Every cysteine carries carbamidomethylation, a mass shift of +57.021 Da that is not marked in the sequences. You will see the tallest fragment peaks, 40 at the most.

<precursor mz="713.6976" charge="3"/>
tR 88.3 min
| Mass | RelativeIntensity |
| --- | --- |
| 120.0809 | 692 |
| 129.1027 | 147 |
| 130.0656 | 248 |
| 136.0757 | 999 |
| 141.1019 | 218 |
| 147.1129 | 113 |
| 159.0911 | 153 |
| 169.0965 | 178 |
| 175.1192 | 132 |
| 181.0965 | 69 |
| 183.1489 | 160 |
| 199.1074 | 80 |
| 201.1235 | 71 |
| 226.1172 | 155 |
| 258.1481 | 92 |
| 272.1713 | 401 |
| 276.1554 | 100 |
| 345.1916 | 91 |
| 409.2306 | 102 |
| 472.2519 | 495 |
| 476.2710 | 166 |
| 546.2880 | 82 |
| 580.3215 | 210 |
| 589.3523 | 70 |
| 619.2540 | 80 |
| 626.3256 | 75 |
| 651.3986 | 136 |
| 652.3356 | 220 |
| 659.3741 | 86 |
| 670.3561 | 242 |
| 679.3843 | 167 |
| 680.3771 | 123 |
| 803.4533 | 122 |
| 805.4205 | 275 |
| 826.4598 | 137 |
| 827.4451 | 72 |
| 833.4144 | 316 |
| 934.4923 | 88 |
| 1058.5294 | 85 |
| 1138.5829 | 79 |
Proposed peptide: VRTDPTYPAGFMDVISIEK
Conf.: 99%
PTMs: none | Elemental formula: C96H151N23O30S | Error: -0.4 ppm | Matched intensity: 72% | Backbone bonds with an ion: 11 of 18 | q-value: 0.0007 | From protein: 40S ribosomal protein S4 (KXV57_008288, A0A229YBJ0) | Protein positions: 76-94 | Species: Aspergillus fumigatus | Neutral mass: 2138.071 Da | Order not shown by the fragments: V1-D4, P5-T6, P8-A9, D13-V14, S16-I17
Peak assignments: 120.0809 -> b2-NH3++ | 129.1027 -> y1-H2O+ | 130.0656 -> y2-NH3++ | 136.0757 -> imm. Y | 141.1019 -> int. PA-CO | 147.1129 -> y1+ | 169.0965 -> int. PA | 181.0965 -> int. PT-H2O | 199.1074 -> int. PT | 201.1235 -> int. IS | 226.1172 -> int. PAG | 258.1481 -> y2-H2O+ | 276.1554 -> y2+ | 472.2519 -> b4+ | 476.2710 -> y4+ | 589.3523 -> y5+ | 619.2540 -> int. PAGFMD | 652.3356 -> b6-H2O+ | 670.3561 -> b6+ | 803.4533 -> y7+ | 805.4205 -> a7+ | 833.4144 -> b7+ | 934.4923 -> y8+ | 1058.5294 -> b10+ | 1138.5829 -> y10+

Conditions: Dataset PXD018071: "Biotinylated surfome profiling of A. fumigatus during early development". This one is from Aspergillus fumigatus CEA10. Sample conditions: strain: CEA10; extract: SDS buffer extract. Proteins were cut into peptides with trypsin. Acquisition instrument: Q Exactive HF.